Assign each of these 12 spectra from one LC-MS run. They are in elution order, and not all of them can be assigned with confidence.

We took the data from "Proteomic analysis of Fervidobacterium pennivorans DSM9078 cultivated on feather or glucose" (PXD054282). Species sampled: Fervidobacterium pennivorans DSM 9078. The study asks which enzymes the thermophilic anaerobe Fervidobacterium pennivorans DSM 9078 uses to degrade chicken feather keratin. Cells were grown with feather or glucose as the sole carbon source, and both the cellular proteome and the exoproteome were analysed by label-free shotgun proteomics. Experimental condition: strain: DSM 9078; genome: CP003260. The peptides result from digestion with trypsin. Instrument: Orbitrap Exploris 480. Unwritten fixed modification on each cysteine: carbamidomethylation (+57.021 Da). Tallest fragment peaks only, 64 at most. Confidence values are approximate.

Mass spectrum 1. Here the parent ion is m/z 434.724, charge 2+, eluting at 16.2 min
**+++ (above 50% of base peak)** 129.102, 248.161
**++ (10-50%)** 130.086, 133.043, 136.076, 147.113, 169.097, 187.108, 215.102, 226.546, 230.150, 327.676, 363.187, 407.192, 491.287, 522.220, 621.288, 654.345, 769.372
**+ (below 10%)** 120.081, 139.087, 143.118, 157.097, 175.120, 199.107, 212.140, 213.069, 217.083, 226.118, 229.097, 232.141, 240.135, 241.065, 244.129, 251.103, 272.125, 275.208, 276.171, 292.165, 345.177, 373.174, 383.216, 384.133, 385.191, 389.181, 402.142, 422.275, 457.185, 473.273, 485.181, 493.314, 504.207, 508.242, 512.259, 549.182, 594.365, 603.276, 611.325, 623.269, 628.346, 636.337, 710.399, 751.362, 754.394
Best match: VDYKDTK [confident]
Bonds covered: 6 of 6 | Order not shown by the fragments: none
Explained peaks:
mz,ion
129.10,y1-H2O
248.16,y2
769.37,y6
147.11,y1
654.35,y5
136.08,immonium Y
363.19,y3
621.29,b5
407.19,internal-DYK
130.09,y1-NH3
187.11,a2
522.22,internal-DYKD
215.10,b2
491.29,y4
230.15,y2-H2O
327.68,y5++
292.17,internal-YK
244.13,internal-KD
385.19,y6++
751.36,y6-H2O
636.34,y5-H2O
345.18,y3-H2O
603.28,b5-H2O
217.08,internal-DT
473.27,y4-H2O
508.24,internal-YKDT

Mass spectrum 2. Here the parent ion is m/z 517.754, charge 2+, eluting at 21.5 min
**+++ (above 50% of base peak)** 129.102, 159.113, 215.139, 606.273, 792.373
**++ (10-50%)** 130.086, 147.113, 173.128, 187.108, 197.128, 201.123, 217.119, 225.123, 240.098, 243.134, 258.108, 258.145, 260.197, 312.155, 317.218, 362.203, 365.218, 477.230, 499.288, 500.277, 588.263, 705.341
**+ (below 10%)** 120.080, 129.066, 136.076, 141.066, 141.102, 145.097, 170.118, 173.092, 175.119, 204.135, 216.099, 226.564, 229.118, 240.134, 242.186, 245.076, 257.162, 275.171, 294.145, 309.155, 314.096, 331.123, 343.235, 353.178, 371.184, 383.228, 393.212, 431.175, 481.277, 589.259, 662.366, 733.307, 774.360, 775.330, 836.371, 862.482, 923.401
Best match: ELSVEDSQK [confident]
Bonds covered: 7 of 8 | Order not shown by the fragments: E1-L2
Explained peaks:
mz,ion
215.14,a2
792.37,y7
606.27,y5
129.10,y1-H2O
159.11,internal-SV-CO
147.11,y1
477.23,y4
705.34,y6
362.20,y3
258.15,y2-NH3
588.26,y5-H2O
187.11,internal-SV
312.16,b3-H2O
225.12,b2-H2O
130.09,y1-NH3
243.13,b2
201.12,internal-LS
173.13,internal-LS-CO
353.18,y6++
275.17,y2
774.36,y7-H2O
216.10,internal-SQ
257.16,y2-H2O
229.12,internal-VE
331.12,internal-DSQ
431.18,internal-SVED
245.08,internal-ED

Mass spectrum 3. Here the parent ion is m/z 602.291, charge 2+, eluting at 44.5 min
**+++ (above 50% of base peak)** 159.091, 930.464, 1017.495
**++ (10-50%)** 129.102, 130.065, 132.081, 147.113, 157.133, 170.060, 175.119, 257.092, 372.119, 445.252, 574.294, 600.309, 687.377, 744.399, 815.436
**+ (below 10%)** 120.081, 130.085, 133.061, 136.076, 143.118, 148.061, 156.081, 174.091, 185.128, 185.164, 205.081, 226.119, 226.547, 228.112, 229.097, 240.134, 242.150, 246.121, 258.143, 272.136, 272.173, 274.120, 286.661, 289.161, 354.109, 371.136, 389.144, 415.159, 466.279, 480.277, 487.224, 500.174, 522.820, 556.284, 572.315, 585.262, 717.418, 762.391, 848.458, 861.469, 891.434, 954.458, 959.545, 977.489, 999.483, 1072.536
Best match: WSDAGIEGVNR [confident]
Bonds covered: 9 of 10 | Order not shown by the fragments: G8-V9
Explained peaks:
mz,ion
159.09,immonium W
1017.50,y10
930.46,y9
744.40,y7
815.44,y8
574.29,y5
445.25,y4
175.12,y1
687.38,y6
389.14,b3
274.12,b2
246.12,a2
289.16,y2
556.28,y5-H2O
242.15,internal-AGI
999.48,y10-H2O
272.14,y2-NH3
371.14,b3-H2O

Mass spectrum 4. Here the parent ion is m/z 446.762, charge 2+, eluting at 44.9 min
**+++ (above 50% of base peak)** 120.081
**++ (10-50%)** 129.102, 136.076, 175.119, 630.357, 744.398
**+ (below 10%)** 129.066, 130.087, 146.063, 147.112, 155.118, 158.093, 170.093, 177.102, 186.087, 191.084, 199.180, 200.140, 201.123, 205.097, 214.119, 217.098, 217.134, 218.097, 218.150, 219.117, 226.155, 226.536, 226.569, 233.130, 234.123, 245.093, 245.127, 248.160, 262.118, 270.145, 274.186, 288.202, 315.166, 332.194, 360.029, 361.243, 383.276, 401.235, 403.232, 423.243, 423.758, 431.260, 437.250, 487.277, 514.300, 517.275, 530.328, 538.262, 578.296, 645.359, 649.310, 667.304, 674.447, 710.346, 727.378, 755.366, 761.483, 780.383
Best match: MSSILITK [leaning]
Explained peaks:
mz,ion
129.10,y1-H2O
147.11,y1
130.09,y1-NH3
761.48,y7
645.36,b6
248.16,y2
191.08,a2
674.45,y6
361.24,y3

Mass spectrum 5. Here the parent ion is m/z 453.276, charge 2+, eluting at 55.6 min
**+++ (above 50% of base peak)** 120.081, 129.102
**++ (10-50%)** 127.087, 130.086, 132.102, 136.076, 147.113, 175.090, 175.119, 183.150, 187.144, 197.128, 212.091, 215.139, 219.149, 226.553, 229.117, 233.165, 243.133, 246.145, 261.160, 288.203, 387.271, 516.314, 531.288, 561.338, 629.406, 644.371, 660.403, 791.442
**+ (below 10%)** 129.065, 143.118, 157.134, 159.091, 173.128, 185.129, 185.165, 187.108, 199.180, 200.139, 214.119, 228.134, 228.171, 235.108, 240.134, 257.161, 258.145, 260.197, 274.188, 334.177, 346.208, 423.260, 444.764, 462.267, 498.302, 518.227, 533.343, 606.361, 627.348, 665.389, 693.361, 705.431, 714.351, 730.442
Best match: KVYAVVNL [leaning]
Explained peaks:
mz,ion
136.08,immonium Y
561.34,b5
132.10,y1
660.40,b6
229.12,y2-NH3
246.15,y2
462.27,b4
533.34,a5
444.76,precursor-NH3++
228.13,y2-H2O
228.17,b2

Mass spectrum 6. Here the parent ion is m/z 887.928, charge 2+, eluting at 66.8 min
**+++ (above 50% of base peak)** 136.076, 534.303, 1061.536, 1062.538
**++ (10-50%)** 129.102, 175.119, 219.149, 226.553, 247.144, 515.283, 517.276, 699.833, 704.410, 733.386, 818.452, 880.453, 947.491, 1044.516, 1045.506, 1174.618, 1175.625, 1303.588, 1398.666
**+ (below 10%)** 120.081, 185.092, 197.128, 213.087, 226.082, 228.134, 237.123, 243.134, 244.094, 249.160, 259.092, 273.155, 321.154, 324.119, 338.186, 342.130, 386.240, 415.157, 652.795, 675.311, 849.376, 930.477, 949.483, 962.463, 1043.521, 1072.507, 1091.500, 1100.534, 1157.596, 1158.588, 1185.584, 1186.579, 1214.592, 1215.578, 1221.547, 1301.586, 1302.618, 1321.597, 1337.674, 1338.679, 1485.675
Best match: VFEPSNGYFTESQLR via the M+1 peak [confident]
Bonds covered: 8 of 14 | Order not shown by the fragments: V1-F2, P4-S5, T10-L14
Explained peaks:
mz,ion
136.08,immonium Y
1398.67,y12
175.12,y1
219.15,a2
880.45,y7
1044.52,y8 isotope
247.14,b2
733.39,y6
699.83,y12++
1100.53,y9
120.08,immonium F
1043.52,y8
1214.59,y10

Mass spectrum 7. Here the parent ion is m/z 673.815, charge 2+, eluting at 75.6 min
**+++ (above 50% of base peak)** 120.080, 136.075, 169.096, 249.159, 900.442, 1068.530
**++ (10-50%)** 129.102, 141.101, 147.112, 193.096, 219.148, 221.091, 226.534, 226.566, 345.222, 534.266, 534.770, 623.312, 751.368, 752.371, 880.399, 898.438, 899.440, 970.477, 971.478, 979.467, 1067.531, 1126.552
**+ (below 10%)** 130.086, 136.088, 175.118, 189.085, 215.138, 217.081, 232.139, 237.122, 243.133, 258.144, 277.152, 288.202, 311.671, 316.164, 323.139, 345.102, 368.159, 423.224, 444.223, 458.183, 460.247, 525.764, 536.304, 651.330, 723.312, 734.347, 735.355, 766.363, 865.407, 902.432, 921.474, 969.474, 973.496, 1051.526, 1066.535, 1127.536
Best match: GYFVNDDLFEK [confident]
Bonds covered: 8 of 10 | Order not shown by the fragments: G1-Y2, F9-E10
Explained peaks:
mz,ion
136.08,immonium Y
120.08,immonium F
193.10,a2
880.40,y7
129.10,y1-H2O
979.47,y8
221.09,b2
147.11,y1
1126.55,y9
368.16,b3
423.22,y3
258.14,y2-H2O
345.10,internal-NDD
651.33,y5
766.36,y6
536.30,y4
130.09,y1-NH3
458.18,internal-NDDL

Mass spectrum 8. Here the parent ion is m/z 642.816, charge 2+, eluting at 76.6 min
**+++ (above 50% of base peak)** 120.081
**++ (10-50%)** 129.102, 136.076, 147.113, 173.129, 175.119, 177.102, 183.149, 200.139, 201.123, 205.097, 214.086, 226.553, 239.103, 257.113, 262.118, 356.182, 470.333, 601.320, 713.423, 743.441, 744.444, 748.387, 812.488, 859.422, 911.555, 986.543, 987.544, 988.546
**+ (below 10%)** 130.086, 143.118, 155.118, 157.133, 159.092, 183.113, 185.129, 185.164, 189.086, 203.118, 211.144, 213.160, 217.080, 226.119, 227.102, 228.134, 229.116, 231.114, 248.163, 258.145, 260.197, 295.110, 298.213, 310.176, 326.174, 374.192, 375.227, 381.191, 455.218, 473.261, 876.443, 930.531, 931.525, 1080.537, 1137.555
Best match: FGGFQFPEVEK [confident]
Bonds covered: 8 of 10 | Order not shown by the fragments: P7-E8, V9-E10
Explained peaks:
mz,ion
120.08,immonium F
129.10,y1-H2O
601.32,y5
748.39,y6
147.11,y1
262.12,b3
205.10,b2
177.10,a2
859.42,y7-NH3
130.09,y1-NH3
1137.56,y10
375.23,y3
876.44,y7
258.15,y2-H2O
1080.54,y9

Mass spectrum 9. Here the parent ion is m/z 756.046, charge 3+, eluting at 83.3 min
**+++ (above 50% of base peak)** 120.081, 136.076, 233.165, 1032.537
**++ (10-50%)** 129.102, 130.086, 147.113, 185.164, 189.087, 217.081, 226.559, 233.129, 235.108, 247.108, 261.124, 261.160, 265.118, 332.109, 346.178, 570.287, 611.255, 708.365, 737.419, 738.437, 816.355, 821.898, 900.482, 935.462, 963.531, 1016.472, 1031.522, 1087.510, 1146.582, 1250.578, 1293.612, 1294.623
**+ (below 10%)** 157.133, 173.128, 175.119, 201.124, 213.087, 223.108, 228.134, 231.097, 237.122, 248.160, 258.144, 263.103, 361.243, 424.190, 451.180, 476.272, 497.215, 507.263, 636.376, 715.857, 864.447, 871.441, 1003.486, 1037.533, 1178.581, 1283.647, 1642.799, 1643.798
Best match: FIYTVPN[Deamidated]FHNPAGVTMSLEK [confident]
Bonds covered: 11 of 19 | Order not shown by the fragments: F1-I2, Y3-T4, P6-N7, P11-A12, G13-V14, T15-M16, S17-E19
Explained peaks:
mz,ion
120.08,immonium F
233.17,a2
1032.54,y10
136.08,immonium Y
821.90,y15++
261.16,b2
129.10,y1-H2O
147.11,y1
1146.58,y11
611.26,internal-PN[Deamidated]FHN
247.11,internal-YT-H2O
235.11,internal-N[Deamidated]F-CO
130.09,y1-NH3
265.12,internal-YT
708.37,y6
1283.65,y12
201.12,internal-TV
864.45,y8
497.22,internal-PN[Deamidated]FH
871.44,y16++
1643.80,y15 isotope
476.27,y4
263.10,internal-N[Deamidated]F
213.09,internal-PN[Deamidated]
507.26,b4-H2O
715.86,y13++
1003.49,y18++
1642.80,y15
237.12,internal-YT-CO
173.13,internal-TV-CO
228.13,internal-AGV
258.14,y2-H2O

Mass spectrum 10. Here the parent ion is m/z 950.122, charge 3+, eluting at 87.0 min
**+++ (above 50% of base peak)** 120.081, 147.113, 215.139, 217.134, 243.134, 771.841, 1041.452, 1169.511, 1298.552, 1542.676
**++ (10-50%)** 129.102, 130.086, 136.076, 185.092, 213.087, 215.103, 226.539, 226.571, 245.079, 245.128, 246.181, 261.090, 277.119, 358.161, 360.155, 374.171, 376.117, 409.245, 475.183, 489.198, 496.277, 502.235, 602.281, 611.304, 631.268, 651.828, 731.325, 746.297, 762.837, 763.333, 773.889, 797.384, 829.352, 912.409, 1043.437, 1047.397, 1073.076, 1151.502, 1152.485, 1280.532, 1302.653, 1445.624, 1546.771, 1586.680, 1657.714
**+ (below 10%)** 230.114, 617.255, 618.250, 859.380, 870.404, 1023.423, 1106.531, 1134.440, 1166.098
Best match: VDMEIEENTQIPFPVHVCTGYLEK [fairly confident]
Bonds covered: 7 of 23 | Order not shown by the fragments: V1-D2, M3-E4, I5-I11, P12-F13, P14-V15, H16-V17, C18-E23
Explained peaks:
mz,ion
120.08,immonium F
147.11,y1
1546.77,y13
136.08,immonium Y
129.10,y1-H2O
130.09,y1-NH3
1302.65,y11
475.18,b4
773.89,y13++
215.10,b2
651.83,y11++
1043.44,b9-H2O
1106.53,y9
870.40,y7

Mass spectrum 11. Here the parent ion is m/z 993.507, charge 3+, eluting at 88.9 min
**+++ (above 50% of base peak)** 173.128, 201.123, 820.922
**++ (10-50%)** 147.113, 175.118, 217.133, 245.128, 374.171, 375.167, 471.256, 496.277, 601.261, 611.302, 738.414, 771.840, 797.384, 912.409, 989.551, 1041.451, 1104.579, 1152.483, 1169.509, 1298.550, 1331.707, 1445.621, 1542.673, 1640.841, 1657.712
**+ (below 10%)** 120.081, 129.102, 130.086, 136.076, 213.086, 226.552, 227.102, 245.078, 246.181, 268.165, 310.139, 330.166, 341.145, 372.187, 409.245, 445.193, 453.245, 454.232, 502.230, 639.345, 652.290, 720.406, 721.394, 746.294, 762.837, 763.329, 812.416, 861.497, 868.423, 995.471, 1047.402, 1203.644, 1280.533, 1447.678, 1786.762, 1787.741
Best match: TVGNVPAVPYNPEPPDGAVDQFNNLVVR [fairly confident]
Bonds covered: 12 of 27 | Order not shown by the fragments: T1-V2, G3-N4, P6-A7, P9-E13, P14-D16, G17-A18, F22-V27
Explained peaks:
mz,ion
173.13,a2
820.92,y15++
201.12,b2
1640.84,y15
375.17,internal-PYN
738.41,b8
1104.58,y9
601.26,internal-PYNPE
989.55,y8
471.26,b5
1331.71,y12
175.12,y1
120.08,immonium F
639.35,b7
136.08,immonium Y
227.10,internal-PE
1203.64,y10
453.25,b5-H2O
721.39,b8-NH3
454.23,b5-NH3
341.15,internal-NPE
861.50,y7
268.17,internal-VPA
372.19,b4
812.42,y15-NH3++
310.14,internal-PPD
720.41,b8-H2O
213.09,internal-PD

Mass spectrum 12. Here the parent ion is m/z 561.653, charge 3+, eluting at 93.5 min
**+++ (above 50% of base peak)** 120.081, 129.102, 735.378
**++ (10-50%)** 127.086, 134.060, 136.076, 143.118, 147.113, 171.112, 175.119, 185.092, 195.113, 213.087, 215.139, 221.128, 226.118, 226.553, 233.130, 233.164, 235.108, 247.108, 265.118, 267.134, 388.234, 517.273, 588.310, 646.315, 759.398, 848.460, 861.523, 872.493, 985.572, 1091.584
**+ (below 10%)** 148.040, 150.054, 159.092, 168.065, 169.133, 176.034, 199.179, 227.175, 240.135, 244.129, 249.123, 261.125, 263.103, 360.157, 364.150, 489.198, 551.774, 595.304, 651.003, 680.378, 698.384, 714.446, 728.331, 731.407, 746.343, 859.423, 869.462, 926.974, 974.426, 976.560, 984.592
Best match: GLAQTAGVLLLENVER [fairly confident]
Bonds covered: 6 of 15 | Order not shown by the fragments: G1-L2, A3-V8, N13-E15
Explained peaks:
mz,ion
759.40,y6
517.27,y4
646.32,y5
175.12,y1
143.12,a2
171.11,b2
985.57,y8
680.38,b8-H2O
698.38,b8